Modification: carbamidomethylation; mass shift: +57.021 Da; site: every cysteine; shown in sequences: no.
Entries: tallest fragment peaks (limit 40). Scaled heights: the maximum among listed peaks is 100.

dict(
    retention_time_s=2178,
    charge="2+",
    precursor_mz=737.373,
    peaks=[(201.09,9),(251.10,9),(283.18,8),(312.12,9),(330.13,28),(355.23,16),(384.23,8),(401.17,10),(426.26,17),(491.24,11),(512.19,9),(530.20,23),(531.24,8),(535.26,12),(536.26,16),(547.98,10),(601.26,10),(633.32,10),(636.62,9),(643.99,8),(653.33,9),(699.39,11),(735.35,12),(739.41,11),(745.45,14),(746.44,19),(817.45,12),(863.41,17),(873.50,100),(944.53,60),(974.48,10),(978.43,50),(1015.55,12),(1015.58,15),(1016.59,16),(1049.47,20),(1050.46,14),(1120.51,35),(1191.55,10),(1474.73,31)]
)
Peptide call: AEEEAAGACALLLR [probable]
Mods: only the fixed ones
Cleavages seen: 6 of 13
Taxon: Caulobacter vibrioides
Order taken from the database: A1-E2, G7-A8, C9-R14
Peak assignments: {"873.50": "y8+", "944.53": "y9+", "330.13": "b3+", "530.20": "b5+", "1016.59": "y10+ 13C", "1015.58": "y10+", "745.45": "y6+", "401.17": "int(EEAA)", "512.19": "b5-H2O+", "201.09": "b2+", "312.12": "b3-H2O+"}

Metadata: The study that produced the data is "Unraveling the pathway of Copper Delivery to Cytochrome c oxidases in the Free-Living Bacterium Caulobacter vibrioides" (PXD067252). The biological material was derived from Caulobacter vibrioides NA1000. Sample conditions: strain: NA1000; material: whole cells. Peptides were generated by digestion with trypsin. Instrument used: timsTOF Pro.